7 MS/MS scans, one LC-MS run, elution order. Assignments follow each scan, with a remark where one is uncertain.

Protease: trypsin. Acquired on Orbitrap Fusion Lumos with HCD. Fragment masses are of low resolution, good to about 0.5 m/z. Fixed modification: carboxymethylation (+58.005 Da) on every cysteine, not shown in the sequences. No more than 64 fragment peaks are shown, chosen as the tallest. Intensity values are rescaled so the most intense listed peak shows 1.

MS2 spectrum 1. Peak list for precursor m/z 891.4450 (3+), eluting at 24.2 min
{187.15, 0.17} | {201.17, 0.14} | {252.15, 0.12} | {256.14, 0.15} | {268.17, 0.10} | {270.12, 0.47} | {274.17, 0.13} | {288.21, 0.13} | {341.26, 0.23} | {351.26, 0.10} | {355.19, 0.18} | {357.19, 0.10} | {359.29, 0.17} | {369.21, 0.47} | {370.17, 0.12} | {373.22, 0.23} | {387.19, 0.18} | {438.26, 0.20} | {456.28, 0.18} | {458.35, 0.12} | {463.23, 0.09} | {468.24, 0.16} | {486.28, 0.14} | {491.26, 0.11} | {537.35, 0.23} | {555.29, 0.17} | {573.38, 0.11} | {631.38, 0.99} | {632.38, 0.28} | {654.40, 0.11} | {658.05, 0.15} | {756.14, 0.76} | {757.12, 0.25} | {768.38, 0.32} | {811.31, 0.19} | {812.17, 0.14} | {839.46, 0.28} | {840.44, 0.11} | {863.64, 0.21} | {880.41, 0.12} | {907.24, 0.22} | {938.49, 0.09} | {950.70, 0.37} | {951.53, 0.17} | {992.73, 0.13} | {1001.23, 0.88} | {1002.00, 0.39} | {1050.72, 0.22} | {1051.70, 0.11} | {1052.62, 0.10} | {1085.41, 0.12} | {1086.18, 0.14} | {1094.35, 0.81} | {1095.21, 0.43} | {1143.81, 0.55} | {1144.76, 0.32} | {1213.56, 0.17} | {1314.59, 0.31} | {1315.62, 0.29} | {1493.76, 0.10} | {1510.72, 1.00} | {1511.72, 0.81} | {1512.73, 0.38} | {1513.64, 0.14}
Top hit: LSSVVSVTSSSQPVTCNVAHPATNTK
Estimated confidence: 99%
Fragment matches: 201.17 b(2); 270.12 b(3)-H2O; 288.21 b(3); 369.21 b(4)-H2O; 370.17 b(4)-H2O 13C; 387.19 b(4); 463.23 y(4); 468.24 b(5)-H2O; 486.28 b(5); 555.29 b(6)-H2O; 573.38 b(6); 631.38 y(6); 632.38 y(6) 13C; 654.40 b(7)-H2O; 658.05 y(12) 2+; 756.14 y(14) 2+; 768.38 y(7); 839.46 y(8); 840.44 y(8) 13C; 863.64 y(16) 2+; 907.24 y(17) 2+; 938.49 y(9); 950.70 y(18) 2+; 1001.23 y(19) 2+; 1050.72 y(20) 2+; 1094.35 y(21) 2+; 1143.81 y(22) 2+; 1213.56 y(11); 1314.59 y(12); 1315.62 y(12) 13C; 1510.72 y(14); 1511.72 y(14) 13C

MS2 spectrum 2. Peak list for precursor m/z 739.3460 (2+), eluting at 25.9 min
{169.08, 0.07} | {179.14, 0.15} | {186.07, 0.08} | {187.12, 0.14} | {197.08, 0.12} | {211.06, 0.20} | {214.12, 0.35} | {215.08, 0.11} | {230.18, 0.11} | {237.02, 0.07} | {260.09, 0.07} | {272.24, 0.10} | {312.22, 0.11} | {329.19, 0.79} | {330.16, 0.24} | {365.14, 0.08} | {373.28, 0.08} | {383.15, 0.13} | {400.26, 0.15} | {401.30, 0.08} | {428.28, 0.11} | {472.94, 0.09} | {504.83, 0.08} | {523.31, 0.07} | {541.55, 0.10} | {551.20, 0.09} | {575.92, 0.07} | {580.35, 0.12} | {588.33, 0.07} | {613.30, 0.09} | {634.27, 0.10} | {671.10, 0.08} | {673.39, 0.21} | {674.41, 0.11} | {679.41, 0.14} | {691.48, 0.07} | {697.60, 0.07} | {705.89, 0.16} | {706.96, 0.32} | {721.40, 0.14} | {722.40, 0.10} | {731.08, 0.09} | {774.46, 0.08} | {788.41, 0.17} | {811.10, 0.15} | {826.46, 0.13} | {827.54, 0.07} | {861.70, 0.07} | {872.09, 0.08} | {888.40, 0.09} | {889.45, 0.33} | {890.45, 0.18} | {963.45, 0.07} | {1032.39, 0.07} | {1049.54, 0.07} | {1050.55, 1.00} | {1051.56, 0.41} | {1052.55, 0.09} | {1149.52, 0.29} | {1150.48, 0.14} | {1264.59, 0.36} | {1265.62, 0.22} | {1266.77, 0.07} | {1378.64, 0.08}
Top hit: VNDVCTN[Deamidated]GQDLIK
Estimated confidence: 90%
Lower-ranked matches: VNDVCTNGQ[Deamidated]DLIK 10%
Positional isomers that this scan does not fully resolve.
Fragment matches, assuming the first: 186.07 a(2); 197.08 b(2)-NH3; 214.12 b(2); 260.09 y(2); 312.22 b(3)-NH3; 329.19 b(3); 373.28 y(3); 400.26 a(4); 428.28 b(4); 673.39 y(6); 674.41 y(6) 13C; 788.41 y(7); 889.45 y(8); 890.45 y(8) 13C; 1032.39 y(9)-H2O; 1050.55 y(9); 1051.56 y(9) 13C; 1149.52 y(10); 1150.48 y(10) 13C; 1264.59 y(11); 1265.62 y(11) 13C; 1378.64 y(12)

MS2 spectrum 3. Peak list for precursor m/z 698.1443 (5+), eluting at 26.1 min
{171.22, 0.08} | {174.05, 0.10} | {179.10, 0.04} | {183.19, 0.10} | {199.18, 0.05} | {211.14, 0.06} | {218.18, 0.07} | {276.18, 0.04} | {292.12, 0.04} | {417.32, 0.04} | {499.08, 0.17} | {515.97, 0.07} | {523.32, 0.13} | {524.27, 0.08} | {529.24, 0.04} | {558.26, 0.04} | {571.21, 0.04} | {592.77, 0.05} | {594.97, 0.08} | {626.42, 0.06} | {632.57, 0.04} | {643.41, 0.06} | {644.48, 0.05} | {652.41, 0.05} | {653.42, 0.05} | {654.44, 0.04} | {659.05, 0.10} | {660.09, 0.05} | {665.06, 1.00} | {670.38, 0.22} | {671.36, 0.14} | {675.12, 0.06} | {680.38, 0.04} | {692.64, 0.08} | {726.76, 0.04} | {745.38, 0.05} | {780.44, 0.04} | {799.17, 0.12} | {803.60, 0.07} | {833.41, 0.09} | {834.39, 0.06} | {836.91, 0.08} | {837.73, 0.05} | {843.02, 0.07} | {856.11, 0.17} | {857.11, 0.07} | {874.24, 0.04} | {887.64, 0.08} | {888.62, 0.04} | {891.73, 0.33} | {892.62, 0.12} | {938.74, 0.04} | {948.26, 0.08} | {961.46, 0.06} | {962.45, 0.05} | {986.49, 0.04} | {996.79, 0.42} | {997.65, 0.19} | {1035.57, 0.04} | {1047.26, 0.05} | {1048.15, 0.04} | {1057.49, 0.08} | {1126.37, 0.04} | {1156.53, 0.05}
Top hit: TPPAGVFYQGW[Dioxidation]SATPIANGSLGHDIHHPRGDAK
Estimated confidence: 85%
Fragment matches: 171.22 a(2); 199.18 b(2); 218.18 y(2); 523.32 b(6); 594.97 y(17) 3+; 643.41 y(6); 652.41 b(7)-H2O; 659.05 y(19)-H2O 3+ or y(19)-NH3 3+; 665.06 y(19) 3+; 670.38 b(7); 780.44 y(7); 799.17 y(15) 2+; 833.41 b(8); 834.39 b(8) 13C; 856.11 y(16) 2+; 891.73 y(17) 2+; 948.26 y(18) 2+; 961.46 b(9); 962.45 b(9) 13C; 996.79 y(19) 2+; 1047.26 y(20) 2+; 1126.37 y(22) 2+

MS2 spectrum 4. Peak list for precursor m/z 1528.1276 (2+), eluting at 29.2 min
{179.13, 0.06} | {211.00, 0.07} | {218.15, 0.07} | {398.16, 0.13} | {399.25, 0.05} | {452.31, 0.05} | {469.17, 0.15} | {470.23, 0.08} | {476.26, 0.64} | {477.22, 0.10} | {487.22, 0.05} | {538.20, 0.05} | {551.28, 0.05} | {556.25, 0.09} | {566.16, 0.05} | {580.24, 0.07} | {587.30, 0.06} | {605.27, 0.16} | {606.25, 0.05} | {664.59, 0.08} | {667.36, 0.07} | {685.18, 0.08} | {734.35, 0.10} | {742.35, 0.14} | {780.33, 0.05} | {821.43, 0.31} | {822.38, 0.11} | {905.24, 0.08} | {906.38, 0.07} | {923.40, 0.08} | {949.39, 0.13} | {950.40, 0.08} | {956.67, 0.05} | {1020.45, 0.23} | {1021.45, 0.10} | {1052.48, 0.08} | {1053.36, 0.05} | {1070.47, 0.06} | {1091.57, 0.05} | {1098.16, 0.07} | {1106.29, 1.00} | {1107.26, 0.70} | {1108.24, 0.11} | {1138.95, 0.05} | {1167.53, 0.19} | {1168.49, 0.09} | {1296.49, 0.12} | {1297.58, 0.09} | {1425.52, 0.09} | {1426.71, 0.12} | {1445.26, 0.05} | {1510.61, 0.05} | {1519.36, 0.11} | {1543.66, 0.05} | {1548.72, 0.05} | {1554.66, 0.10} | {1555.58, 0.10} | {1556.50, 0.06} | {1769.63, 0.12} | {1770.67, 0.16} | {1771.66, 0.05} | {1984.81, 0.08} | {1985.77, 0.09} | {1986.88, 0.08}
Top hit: EGTQASEGYFSQSQEEEFAQSEEPCAK as its M+1 isotope
Estimated confidence: 98%
Fragment matches: 218.15 y(2); 398.16 b(4)-H2O; 469.17 b(5)-H2O; 476.26 y(4); 477.22 y(4) 13C; 487.22 b(5); 556.25 b(6)-H2O; 587.30 y(5)-H2O; 605.27 y(5); 606.25 y(5) 13C; 685.18 b(7)-H2O; 734.35 y(6); 742.35 b(8)-H2O; 821.43 y(7); 822.38 y(7) 13C; 905.24 b(9)-H2O; 923.40 b(9); 949.39 y(8); 950.40 y(8) 13C; 1020.45 y(9); 1021.45 y(9) 13C; 1052.48 b(10)-H2O; 1070.47 b(10); 1138.95 y(19)-H2O 2+; 1167.53 y(10); 1168.49 y(10) 13C; 1296.49 y(11); 1297.58 y(11) 13C; 1425.52 y(12); 1554.66 y(13); 1555.58 y(13) 13C; 1769.63 y(15); 1770.67 y(15) 13C; 1984.81 y(17); 1985.77 y(17) 13C

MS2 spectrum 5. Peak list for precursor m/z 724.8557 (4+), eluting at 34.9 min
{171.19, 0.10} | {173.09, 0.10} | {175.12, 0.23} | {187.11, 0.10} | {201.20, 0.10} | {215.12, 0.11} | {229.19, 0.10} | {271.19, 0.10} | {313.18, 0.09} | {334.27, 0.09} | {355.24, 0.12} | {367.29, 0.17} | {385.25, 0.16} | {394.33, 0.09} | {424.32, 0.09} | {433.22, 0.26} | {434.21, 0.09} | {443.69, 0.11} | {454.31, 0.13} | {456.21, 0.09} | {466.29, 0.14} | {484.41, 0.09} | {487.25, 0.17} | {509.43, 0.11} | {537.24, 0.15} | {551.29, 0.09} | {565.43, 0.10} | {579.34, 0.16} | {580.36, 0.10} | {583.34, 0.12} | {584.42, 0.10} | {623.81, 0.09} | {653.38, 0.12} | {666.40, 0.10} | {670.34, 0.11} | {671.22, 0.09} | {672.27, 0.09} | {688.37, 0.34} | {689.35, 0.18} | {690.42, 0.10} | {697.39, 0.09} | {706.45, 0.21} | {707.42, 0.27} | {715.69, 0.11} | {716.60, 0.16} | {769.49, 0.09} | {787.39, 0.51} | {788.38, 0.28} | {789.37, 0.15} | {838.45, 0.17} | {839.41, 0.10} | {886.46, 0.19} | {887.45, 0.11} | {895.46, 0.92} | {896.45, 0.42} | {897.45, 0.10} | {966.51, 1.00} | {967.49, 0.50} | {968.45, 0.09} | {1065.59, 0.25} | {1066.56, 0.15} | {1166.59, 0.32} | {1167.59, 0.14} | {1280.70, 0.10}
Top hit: VDW[Dioxidation]PSAVVEGGSSGSGLLTVAGDGSYQLR
Estimated confidence: 40%
Fragment matches: 175.12 y(1); 187.11 a(2); 215.12 b(2); 271.19 y(2)-NH3; 433.22 b(3); 434.21 b(3) 13C; 579.34 y(4); 666.40 y(5); 670.34 b(6)-H2O; 688.37 b(6); 689.35 b(6) 13C; 716.60 y(14)-H2O 2+; 787.39 b(7); 788.38 b(7) 13C; 838.45 y(7); 839.41 y(7) 13C; 886.46 b(8); 887.45 b(8) 13C; 895.46 y(8); 896.45 y(8) 13C; 966.51 y(9); 967.49 y(9) 13C; 1065.59 y(10); 1066.56 y(10) 13C; 1166.59 y(11); 1167.59 y(11) 13C

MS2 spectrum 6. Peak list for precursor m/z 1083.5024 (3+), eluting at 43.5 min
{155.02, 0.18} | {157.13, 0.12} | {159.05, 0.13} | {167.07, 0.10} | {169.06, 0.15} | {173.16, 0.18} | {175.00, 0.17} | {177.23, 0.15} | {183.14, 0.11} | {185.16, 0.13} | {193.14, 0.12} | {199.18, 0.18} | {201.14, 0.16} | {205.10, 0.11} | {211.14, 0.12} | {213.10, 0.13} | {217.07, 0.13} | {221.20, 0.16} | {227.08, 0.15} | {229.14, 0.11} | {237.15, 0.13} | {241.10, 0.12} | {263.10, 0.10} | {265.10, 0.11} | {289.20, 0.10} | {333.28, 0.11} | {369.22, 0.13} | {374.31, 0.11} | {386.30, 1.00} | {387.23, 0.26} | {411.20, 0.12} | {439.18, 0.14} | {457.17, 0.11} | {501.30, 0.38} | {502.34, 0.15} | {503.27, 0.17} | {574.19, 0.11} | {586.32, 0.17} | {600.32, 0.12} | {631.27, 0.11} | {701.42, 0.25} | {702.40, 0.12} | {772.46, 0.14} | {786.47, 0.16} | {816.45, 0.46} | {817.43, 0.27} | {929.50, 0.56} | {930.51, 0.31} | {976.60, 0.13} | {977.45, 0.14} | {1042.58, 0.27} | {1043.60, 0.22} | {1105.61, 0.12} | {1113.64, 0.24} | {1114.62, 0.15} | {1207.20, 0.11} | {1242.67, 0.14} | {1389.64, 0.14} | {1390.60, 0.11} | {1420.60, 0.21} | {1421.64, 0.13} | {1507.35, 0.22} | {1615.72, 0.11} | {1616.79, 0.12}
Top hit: SLGYDLPMVEEGEPDPEFEAILDTVDPNR as its M+1 isotope
Estimated confidence: 55%
Fragment matches: 157.13 y(1)-H2O; 173.16 a(2); 183.14 b(2)-H2O; 201.14 b(2); 289.20 y(2); 369.22 y(3)-NH3; 386.30 y(3); 387.23 y(3) 13C; 501.30 y(4); 502.34 y(4) 13C; 600.32 y(5); 631.27 b(6)-H2O; 701.42 y(6); 702.40 y(6) 13C; 816.45 y(7); 817.43 y(7) 13C; 929.50 y(8); 930.51 y(8) 13C; 976.60 b(9); 1042.58 y(9); 1043.60 y(9) 13C; 1105.61 b(10); 1113.64 y(10); 1114.62 y(10) 13C; 1242.67 y(11); 1389.64 y(12); 1390.60 y(12) 13C; 1420.60 b(13); 1421.64 b(13) 13C; 1615.72 y(14); 1616.79 y(14) 13C

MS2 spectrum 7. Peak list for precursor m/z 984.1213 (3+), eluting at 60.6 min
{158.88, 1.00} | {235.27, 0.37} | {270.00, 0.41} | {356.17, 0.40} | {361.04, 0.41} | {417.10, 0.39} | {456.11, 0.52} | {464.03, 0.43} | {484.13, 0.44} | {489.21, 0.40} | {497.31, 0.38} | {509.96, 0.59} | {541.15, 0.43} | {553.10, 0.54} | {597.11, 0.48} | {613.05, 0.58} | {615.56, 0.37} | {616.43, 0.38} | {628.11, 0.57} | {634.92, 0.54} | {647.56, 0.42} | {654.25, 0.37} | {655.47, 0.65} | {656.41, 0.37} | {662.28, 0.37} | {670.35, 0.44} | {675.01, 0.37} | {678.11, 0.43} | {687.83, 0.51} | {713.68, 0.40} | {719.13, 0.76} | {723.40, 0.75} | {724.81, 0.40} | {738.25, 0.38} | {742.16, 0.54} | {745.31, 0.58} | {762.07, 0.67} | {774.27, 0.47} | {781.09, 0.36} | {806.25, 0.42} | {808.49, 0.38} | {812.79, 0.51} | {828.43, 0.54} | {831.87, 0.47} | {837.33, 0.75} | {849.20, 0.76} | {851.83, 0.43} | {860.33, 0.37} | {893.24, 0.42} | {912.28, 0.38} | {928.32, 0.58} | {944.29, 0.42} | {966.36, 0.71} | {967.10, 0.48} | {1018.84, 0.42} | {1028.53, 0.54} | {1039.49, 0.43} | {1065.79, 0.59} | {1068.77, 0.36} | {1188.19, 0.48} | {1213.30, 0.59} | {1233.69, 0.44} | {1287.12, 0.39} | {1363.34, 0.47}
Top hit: LSPEWGPTEAPEFPGEAVSEDEYRTR as its M+1 isotope
Estimated confidence: 35%
Fragment matches: 158.88 W immonium; 628.11 y(16) 3+; 670.35 b(6); 828.43 y(14) 2+; 893.24 y(15) 2+